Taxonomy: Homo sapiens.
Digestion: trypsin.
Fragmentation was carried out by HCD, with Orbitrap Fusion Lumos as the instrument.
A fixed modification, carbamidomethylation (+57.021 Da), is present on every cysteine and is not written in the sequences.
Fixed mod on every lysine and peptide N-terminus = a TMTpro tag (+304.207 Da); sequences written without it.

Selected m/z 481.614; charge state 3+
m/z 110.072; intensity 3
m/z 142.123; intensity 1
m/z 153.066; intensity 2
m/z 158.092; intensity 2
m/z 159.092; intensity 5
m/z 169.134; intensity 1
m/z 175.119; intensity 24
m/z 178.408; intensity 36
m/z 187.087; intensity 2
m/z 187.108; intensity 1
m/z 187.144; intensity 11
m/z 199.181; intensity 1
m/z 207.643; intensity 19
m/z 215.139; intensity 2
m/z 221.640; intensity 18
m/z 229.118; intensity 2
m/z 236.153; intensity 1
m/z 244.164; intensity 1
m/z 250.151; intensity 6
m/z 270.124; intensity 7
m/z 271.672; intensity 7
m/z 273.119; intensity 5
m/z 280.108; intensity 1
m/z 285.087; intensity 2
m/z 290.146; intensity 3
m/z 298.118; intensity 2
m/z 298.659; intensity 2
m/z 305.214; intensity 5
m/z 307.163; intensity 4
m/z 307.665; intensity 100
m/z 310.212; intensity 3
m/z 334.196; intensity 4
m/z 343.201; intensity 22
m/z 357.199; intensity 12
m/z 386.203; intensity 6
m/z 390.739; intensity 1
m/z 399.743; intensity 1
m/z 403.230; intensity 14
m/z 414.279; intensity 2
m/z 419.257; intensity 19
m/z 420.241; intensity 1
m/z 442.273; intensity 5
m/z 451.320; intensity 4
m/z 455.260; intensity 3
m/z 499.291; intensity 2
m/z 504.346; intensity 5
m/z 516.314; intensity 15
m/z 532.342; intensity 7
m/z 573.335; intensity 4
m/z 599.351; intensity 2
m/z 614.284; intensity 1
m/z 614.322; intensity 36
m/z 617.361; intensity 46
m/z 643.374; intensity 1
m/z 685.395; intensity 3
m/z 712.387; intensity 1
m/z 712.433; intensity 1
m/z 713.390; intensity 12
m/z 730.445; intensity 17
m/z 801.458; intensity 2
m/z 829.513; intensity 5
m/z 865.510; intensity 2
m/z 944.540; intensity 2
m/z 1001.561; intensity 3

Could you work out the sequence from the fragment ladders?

Taking the precursor at m/z 481.614 with its charge of 3+, we get a neutral mass of 1441.820 Da.

From the C-terminus, the y series, with water plus one proton (19.018) as its origin:
y1 175.119: +156.101 = R
y2 290.146: +115.027 = D
y3 403.230: +113.084 = L/I
y4 516.314: +113.084 = L/I
y5 617.361: +101.047 = T
y6 730.445: +113.084 = L/I
y7 829.513: +99.068 = V
y8 944.540: +115.027 = D
y9 1001.561: +57.021 = G
Gap between the last y ion and the whole peptide (MH+): 441.27 = H with the terminal +304.21

b series, N-terminal end first, starting from the mass of a proton (1.007):
b1 442.273: +441.266 = H with the terminal +304.21
b2 499.291: +57.018 = G
b3 614.322: +115.031 = D
b4 713.390: +99.068 = V

Sequence matched: HGDVITIIDR (theoretical mass 1441.821 Da). The steps do not tell L from I, so the letters chosen there are not shown by the ladders.

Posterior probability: 0.99
Fragment matches: {"307.665": "b3++", "617.361": "y5", "614.322": "b3", "175.119": "y1", "221.640": "b1++", "730.445": "y6", "516.314": "y4", "403.230": "y3", "713.390": "b4", "357.199": "b4++", "187.144": "int. IT-CO", "250.151": "b2++", "386.203": "y3-NH3", "273.119": "y2-NH3", "829.513": "y7", "442.273": "b1", "305.214": "tag ion", "110.072": "immonium H", "290.146": "y2", "455.260": "b6-H2O++", "685.395": "a4", "1001.561": "y9", "944.540": "y8", "298.659": "b3-H2O++", "158.092": "y1-NH3", "215.139": "int. IT", "599.351": "y5-H2O", "499.291": "b2", "229.118": "int. ID", "414.279": "a1", "712.433": "y6-H2O"}